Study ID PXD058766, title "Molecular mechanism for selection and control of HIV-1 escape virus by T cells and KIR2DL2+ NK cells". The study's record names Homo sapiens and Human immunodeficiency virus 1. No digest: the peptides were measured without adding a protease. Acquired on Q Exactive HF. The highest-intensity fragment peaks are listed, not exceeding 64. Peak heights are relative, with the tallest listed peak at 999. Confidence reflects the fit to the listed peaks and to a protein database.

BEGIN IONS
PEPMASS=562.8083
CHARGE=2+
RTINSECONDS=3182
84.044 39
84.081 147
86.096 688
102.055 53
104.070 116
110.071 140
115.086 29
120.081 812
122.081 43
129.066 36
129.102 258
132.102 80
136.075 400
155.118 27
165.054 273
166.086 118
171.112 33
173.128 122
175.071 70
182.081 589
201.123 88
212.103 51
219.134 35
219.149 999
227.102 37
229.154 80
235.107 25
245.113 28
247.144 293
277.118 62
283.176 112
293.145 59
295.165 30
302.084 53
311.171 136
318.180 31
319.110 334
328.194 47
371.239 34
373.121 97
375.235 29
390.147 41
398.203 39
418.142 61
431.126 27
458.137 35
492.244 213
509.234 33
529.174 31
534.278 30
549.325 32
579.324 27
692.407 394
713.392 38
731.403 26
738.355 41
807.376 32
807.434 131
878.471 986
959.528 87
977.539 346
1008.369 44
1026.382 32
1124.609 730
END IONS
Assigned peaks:
- y1, 166.09
- y4, 579.32
- y5, 692.41
- y6, 807.43
- y7, 878.47
- y8, 977.54
- b2, 247.14
- b3, 318.18
- b8, 959.53
- y2-H2O, 277.12
- a2, 219.15
- prec, 1124.61
- int(VA), 171.11
- immonium E-H2O, 84.04
- immonium K-NH3, 84.08
- immonium L/I, 86.10
- immonium E, 102.06
- immonium F, 120.08
Likeliest peptide: FVADLRKEF
Posterior probability: 0.99
Other candidates: none in contention
Modified residues: none
Theoretical neutral mass: 1123.6026 Da
Matched intensity: 59%
Bonds covered: 6 of 8
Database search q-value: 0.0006
Organism: Homo sapiens
Precursor neutral mass: 1123.602 Da